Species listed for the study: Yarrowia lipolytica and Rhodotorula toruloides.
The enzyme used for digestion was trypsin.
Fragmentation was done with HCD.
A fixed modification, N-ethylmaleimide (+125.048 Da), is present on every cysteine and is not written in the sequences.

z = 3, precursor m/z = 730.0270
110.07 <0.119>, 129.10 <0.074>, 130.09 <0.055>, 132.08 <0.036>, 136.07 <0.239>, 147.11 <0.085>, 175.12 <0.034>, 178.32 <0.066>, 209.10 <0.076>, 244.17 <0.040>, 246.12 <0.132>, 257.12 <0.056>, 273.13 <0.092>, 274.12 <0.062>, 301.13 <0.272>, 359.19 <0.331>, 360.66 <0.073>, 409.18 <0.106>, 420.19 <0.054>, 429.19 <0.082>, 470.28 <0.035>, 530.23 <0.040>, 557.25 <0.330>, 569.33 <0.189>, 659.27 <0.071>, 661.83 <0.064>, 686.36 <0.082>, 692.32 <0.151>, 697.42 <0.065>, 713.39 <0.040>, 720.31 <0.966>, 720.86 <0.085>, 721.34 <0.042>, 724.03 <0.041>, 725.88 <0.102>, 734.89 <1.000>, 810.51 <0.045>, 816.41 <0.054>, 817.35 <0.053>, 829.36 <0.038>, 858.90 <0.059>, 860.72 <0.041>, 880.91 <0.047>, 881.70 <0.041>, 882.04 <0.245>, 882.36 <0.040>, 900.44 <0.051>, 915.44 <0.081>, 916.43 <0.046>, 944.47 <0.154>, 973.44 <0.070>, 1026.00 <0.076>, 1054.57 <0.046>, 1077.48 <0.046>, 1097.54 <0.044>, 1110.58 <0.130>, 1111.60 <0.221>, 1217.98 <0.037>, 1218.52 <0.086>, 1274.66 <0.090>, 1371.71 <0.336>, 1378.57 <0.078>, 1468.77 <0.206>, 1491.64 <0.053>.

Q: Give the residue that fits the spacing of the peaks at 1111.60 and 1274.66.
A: That is a gap of 163.06, so it matches tyrosine (Y) (residue mass 163.06).

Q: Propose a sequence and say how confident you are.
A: {"HYGAQYPPYGDELKPIPDK": 0.99}

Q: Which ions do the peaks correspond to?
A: immonium H = 110.07, y1-H2O = 129.10, y1-NH3 = 130.09, immonium Y = 136.07, y1 = 147.11, int. GAQ = 257.12, a2 = 273.13, b2 = 301.13, y3 = 359.19, b6++ = 360.66, b7++ = 409.18, int. YGAQ = 420.19, b4 = 429.19, y8++ = 470.28, b5 = 557.25, y5 = 569.33, int. PPYGDE = 659.27, y12++ = 686.36, a6 = 692.32, y6 = 697.42, b6 = 720.31, parent-H2O+++ = 724.03, y13-H2O++ = 725.88, y13++ = 734.89, y7 = 810.51, y14++ = 816.41, b7 = 817.35, b15++ = 858.90, b16++ = 915.44, y17++ = 944.47, y18++ = 1026.00, y9 = 1054.57, b9 = 1077.48, y10 = 1111.60, y11 = 1274.66, y12 = 1371.71, b12 = 1378.57, y13 = 1468.77, b13 = 1491.64

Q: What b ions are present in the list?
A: b2, b4, b5, b6, b7, b9, b12, b13, b15 and b16.

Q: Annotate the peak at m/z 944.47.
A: m/z 944.47 is due to y17++, that is, the last 17 residues (GAQYPPYGDELKPIPDK), charge 2+.

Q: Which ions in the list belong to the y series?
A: y1, y3, y5, y6, y7, y8, y9, y10, y11, y12, y13, y14, y17 and y18.

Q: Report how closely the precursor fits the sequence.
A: Compared with the calculated m/z (730.0285), the error amounts to -2.1 ppm.